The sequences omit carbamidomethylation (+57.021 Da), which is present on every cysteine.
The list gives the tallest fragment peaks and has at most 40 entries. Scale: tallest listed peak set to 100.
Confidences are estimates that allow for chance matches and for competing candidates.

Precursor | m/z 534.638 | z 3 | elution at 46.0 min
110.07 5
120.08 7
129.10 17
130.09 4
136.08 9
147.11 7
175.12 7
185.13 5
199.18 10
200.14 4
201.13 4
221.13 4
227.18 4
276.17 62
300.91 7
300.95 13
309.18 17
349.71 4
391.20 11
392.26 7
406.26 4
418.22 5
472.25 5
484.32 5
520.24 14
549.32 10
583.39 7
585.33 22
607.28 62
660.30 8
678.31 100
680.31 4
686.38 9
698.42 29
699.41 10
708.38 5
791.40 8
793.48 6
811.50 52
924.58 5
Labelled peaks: y_1 +R = 175.12, y_2 +T = 276.17, y_3 +D = 391.20, y_4 +E = 520.24, y_5 +S = 607.28, y_6 +A = 678.31, y_7 +I = 791.40, b_2 +LL = 227.18, b_4 +KE = 484.32, b_5 +V = 583.39, b_6 +D = 698.42, b_6^2 = 349.71, b_7 +L = 811.50, b_7^2 = 406.26, b_8 +I = 924.58, y_6-18 = 660.30, b_7-18 = 793.48, a_2 = 199.18, int(IA) = 185.13, int(KEVD) = 472.25
Candidate: LLKEVDLIASEDTR
Conf.: 99%
Modified residues: none | Intensity explained: 71% | Order taken from the database: K3-E4

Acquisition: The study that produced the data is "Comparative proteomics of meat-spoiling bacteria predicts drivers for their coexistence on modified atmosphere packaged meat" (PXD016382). Sample conditions: material: bacterial cells; medium: meat simulation medium; time: exponential growth phase. Digested with trypsin. Instrument = Q Exactive HF-X; fragmentation = HCD.